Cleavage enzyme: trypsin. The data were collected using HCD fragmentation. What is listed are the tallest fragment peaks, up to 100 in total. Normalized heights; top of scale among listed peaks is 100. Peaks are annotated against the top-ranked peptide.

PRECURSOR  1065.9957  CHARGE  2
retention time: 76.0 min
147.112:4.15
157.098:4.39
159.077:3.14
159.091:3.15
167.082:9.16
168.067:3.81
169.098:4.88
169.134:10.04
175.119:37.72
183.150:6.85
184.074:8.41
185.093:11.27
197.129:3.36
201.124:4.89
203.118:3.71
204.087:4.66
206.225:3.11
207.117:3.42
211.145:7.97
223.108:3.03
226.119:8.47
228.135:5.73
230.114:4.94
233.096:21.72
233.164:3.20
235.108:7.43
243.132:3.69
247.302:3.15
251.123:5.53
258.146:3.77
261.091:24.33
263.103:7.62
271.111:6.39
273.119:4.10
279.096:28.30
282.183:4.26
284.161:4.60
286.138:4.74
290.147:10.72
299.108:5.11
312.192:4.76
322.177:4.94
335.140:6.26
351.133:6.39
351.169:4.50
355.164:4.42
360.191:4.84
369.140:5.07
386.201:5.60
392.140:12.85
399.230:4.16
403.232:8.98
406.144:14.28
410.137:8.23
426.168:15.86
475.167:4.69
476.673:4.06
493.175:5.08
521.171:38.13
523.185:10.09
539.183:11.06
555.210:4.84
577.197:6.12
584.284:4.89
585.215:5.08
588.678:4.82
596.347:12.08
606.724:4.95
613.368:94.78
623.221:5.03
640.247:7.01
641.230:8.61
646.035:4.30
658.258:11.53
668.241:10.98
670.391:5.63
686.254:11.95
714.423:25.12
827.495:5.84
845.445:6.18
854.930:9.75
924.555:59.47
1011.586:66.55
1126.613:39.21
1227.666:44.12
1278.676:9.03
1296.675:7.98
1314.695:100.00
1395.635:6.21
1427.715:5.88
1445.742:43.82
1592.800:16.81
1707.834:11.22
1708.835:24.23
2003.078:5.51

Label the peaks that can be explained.
157.098	int(SP-CO)
167.082	int(SP-H2O)
175.119	y1
183.150	int(PL-CO)
185.093	int(SP)
211.145	int(PL)
233.096	a2
235.108	int(DF-CO)
261.091	b2
263.103	int(DF)
273.119	y2-NH3
279.096	int(YD)
290.147	y2
312.192	int(PLT)
386.201	y3-NH3
403.232	y3
406.144	b3-H2O
410.137	int(MYD)
426.168	int(YDF)
521.171	b4-H2O
539.183	b4
596.347	y5-NH3
613.368	y5
658.258	a5
668.241	b5-H2O
686.254	b5
714.423	y6
827.495	y7
924.555	y8
1011.586	y9
1126.613	y10
1227.666	y11
1296.675	y12-H2O
1314.695	y12
1427.715	y13-H2O
1445.742	y13
1592.800	y14
1707.834	y15

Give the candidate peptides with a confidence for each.
EMYDFMSTDSPLTPIIDR, near certain

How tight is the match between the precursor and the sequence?
Theory gives m/z 1065.9897; the error is then +5.6 ppm.

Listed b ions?
b2, b4 and b5.